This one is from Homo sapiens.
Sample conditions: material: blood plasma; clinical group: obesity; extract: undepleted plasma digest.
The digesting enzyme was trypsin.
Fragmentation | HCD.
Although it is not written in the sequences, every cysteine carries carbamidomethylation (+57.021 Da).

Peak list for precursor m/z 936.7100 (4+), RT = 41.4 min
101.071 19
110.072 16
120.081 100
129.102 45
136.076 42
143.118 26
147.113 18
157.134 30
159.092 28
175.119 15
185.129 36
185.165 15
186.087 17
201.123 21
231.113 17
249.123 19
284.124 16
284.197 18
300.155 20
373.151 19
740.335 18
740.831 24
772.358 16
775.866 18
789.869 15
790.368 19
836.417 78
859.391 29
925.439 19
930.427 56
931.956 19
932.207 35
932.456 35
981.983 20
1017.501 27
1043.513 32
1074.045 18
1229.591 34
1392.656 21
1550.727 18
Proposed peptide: QGSFQGGFRSTQDTVIALDALSAYWIASHTTEER as its M+1 isotope (prob. 90%)
Mods: none
Formula: C164H248N46O55
Calculated monoisotopic mass: 3741.8023 Da
Share of listed intensity explained: 77%
Bond coverage: 13 of 33
Observed mass: 3742.811 Da (M+1 peak)
Stretches of unproven order: Q1-G2, S3-V15, D19-L21, S22-A23, H29-E33
Fragment ions:
101.071 19 a1
110.072 16 immonium H
120.081 100 immonium F
129.102 45 none
136.076 42 immonium Y
143.118 26 none
147.113 18 none
157.134 30 internal-IA-28
159.092 28 immonium W
175.119 15 y1
185.129 36 internal-IA
185.165 15 none
186.087 17 b2
201.123 21 internal-TV
231.113 17 none
249.123 19 none
284.124 16 none
284.197 18 internal-VIA
300.155 20 internal-ALD
373.151 19 none
740.335 18 b14-18^2+
740.831 24 b14-17^2+
772.358 16 y6
775.866 18 y13^2+
789.869 15 b15-18^2+
790.368 19 b15-17^2+
836.417 78 none
859.391 29 y7
925.439 19 y16^2+
930.427 56 y8
931.956 19 prec-18^4+
932.207 35 prec-17^4+
932.456 35 prec-17^4+ isotope
981.983 20 y17^2+
1017.501 27 y18^2+
1043.513 32 y9
1074.045 18 y19^2+
1229.591 34 y10
1392.656 21 y11
1550.727 18 y13